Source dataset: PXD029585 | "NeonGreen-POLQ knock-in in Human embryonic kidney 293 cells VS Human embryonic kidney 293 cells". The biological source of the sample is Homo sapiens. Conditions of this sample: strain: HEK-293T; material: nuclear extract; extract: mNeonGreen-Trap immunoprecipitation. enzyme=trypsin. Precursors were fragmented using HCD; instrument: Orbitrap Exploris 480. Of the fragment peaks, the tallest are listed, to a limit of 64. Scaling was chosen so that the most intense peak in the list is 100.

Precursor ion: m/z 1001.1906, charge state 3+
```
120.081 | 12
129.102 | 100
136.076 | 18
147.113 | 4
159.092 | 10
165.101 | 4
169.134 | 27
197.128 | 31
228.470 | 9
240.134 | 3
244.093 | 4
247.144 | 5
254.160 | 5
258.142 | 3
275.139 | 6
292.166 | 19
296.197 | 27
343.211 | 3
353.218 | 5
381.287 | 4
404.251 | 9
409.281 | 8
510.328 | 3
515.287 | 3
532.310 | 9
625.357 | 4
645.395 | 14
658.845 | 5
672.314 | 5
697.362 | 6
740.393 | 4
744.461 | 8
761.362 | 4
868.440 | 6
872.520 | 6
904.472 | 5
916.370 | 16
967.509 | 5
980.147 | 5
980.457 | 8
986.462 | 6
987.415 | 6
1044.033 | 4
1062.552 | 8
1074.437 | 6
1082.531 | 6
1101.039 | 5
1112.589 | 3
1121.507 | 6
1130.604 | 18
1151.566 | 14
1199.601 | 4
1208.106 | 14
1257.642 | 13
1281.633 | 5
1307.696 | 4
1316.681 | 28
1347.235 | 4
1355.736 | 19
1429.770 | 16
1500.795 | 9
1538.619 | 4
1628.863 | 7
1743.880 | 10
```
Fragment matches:
147.113 y1 +K
404.251 y3 +KE
532.310 y4 +Q
645.395 y5 +L
744.461 y6 +V
872.520 y7 +Q
1130.604 y9 +EE
1316.681 y10 +W
658.845 y10^2+
1429.770 y11 +L
1500.795 y12 +A
1628.863 y13 +Q
1743.880 y14 +D
1101.039 y18^2+
1151.566 y19^2+ +T
1208.106 y20^2+ +L
1257.642 y21^2+ +V
292.166 b2 +YK
129.102 y1-H2O
258.142 y2-H2O
515.287 y4-NH3
1112.589 y9-H2O
1199.601 y20-NH3^2+
275.139 b2-NH3
296.197 int PVV
409.281 int PVVL
510.328 int PVVLT
625.357 int PVVLTD
136.076 imm Y
159.092 imm W
Potential peptides:
  YKPVVLTDDQVDQALWEEQVLQKEK [very strong, 99%]
Modifications: none; Share of listed intensity explained: 61%; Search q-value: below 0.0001; Taxon: Homo sapiens